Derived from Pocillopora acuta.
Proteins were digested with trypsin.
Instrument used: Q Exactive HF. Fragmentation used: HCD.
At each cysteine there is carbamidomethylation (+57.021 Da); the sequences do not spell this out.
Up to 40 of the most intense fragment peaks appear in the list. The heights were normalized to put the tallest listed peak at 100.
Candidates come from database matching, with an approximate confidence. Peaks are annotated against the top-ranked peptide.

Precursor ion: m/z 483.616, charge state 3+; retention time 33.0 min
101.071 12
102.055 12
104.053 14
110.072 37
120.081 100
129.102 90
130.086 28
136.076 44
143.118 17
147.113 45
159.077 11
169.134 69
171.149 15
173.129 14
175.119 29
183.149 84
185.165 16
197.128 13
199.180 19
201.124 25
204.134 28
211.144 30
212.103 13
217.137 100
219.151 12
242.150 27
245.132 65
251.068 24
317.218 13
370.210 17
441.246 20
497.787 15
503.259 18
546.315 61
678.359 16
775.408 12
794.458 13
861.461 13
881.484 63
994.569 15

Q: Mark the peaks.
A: 147.113 [y1], 204.134 [y2], 317.218 [y3], 794.458 [y8], 881.484 [y9], 441.246 [y9++], 994.569 [y10], 497.787 [y10++], 546.315 [y11++], 245.132 [b2], 129.102 [y1-H2O], 130.086 [y1-NH3], 217.137 [a2], 173.129 [int. IS-CO], 183.149 [int. IP-CO], 201.124 [int. IS], 211.144 [int. IP], 104.053 [imm M], 110.072 [imm H]

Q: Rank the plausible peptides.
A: LMIPISGPHSVIGK - high, 99%

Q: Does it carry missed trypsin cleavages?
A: No, none.

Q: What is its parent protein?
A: Superoxide dismutase copper/zinc binding domain-containing protein (PMEA_00009724, A0AAU9WR07, Pocillopora meandrina), residues 144 to 157.